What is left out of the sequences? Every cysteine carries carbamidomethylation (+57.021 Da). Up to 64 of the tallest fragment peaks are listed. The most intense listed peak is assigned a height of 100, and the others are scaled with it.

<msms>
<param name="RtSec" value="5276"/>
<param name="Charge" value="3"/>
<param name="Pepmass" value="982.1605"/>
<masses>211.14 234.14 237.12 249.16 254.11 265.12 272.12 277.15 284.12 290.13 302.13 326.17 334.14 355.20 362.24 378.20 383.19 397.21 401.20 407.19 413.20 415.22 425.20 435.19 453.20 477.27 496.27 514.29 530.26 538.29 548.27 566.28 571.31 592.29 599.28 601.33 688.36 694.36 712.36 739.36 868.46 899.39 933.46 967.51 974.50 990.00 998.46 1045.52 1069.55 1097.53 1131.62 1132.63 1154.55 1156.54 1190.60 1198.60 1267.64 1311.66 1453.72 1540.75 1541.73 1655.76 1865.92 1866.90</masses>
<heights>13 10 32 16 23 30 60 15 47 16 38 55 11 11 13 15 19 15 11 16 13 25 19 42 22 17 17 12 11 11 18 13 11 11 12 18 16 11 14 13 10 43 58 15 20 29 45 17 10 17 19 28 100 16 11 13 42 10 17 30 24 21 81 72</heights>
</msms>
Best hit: TSTYIVDSVLPLDSWLGVVCFDDKSK (prob. 75%) / none of these (prob. 25%)
Fragment assignments: 211.14 [int. LP], 234.14 [y2], 237.12 [int. TY-CO], 249.16 [int. YI-CO], 265.12 [int. TY], 272.12 [b3-H2O], 277.15 [int. YI], 284.12 [int. VDS-H2O], 290.13 [b3], 302.13 [int. VDS], 326.17 [int. PLD], 362.24 [y3], 378.20 [int. TYI], 401.20 [int. VDSV], 413.20 [int. PLDS], 415.22 [int. IVDS], 425.20 [a4], 435.19 [b4-H2O], 453.20 [b4], 477.27 [y4], 538.29 [a5], 548.27 [b5-H2O], 566.28 [b5], 592.29 [y5], 599.28 [int. PLDSW], 712.36 [int. PLDSWL], 739.36 [y6], 899.39 [y7], 933.46 [y16++], 990.00 [y17++], 998.46 [y8], 1097.53 [y9], 1154.55 [y10], 1267.64 [y11], 1453.72 [y12], 1540.75 [y13], 1655.76 [y14], 1865.92 [y16]

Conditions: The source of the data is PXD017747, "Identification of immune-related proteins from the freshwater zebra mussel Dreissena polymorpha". The biological material was derived from Dreissena polymorpha. Proteolytic enzyme: trypsin. MS/MS acquired on Q Exactive HF.